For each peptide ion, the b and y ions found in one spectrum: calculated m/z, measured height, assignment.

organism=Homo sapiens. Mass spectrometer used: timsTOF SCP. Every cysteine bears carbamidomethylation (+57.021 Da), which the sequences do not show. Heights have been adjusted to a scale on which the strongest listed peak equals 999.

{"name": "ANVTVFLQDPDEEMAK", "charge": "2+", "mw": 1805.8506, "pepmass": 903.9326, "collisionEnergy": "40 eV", "mz": [285.1557,386.2034,485.2718,745.4243,819.3553,934.3823,1062.4408,1322.5933], "ab": [796,999,741,484,944,734,539,648], "annotation": ["b3","b4","b5","b7","y7","y8","y9","y11"]}

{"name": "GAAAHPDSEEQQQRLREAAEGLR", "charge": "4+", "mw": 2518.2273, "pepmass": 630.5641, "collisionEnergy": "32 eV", "mz": [345.2245,408.1990,451.2462,474.2671,505.2518,507.7882,616.3413,620.2787,745.3839,965.3959,1160.5731], "ab": [492,742,720,419,198,999,73,521,683,433,507], "annotation": ["y3","b5","y8^2","y4","b6","y9^2","y6","b7","y7","b10","y20^2"]}

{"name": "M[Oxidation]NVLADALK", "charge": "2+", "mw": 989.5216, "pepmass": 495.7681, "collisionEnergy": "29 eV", "mz": [262.0856,331.2340,361.1540,446.2609,474.2381,517.2980,545.2752,630.3821,660.3021,729.4505,843.4935,844.4233], "ab": [999,507,380,406,487,568,162,360,385,482,238,345], "annotation": ["b2","y3","b3","y4","b4","y5","b5","y6","b6","y7","y8","b8"]}

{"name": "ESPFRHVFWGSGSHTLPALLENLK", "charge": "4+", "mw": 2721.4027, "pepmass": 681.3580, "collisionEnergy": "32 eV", "mz": [374.2398,377.6852,427.2194,449.2738,500.7536,503.2824,593.7933,616.3665,622.3040,665.8200,729.4505,737.8467,754.3631,768.9227,800.4876,853.4315,897.5404,935.4965], "ab": [983,999,872,745,999,301,936,817,523,611,428,848,460,491,785,373,602,523], "annotation": ["y3","b6^2","b7^2","y8^2","b8^2","y4","b9^2","y5","b10^2","b11^2","y6","b13^2","b6","y15^2","y7","b7","y8","y17^2"]}

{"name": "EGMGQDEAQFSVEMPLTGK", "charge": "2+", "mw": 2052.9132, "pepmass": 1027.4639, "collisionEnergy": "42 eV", "mz": [515.3188,618.2188,646.3593,775.4019,1093.4255,1108.5707,1236.6293,1279.5260], "ab": [999,923,809,409,733,685,86,86], "annotation": ["y5","b6","y6","y7","b10","y10","y11","b12"]}

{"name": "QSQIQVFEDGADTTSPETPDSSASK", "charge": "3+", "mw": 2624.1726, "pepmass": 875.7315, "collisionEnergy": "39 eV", "mz": [216.0979,344.1565,392.2140,457.2405,509.7380,553.2540,585.2991,594.2729,654.3017,684.3675,691.3257,792.3734,831.4359,921.4160,960.4785,1018.4688,1084.9769,1105.5007,1132.5270,1206.5485,1307.5962,1318.5909], "ab": [400,526,336,999,826,563,242,368,163,405,663,221,273,252,358,505,484,436,247,347,363,147], "annotation": ["b2","b3","y4","b4","y10^2","y11^2","b5","y6","y13^2","b6","y7","y8","b7","y9","b8","y10","y21^2","y11","b10","y12","y13","b12"]}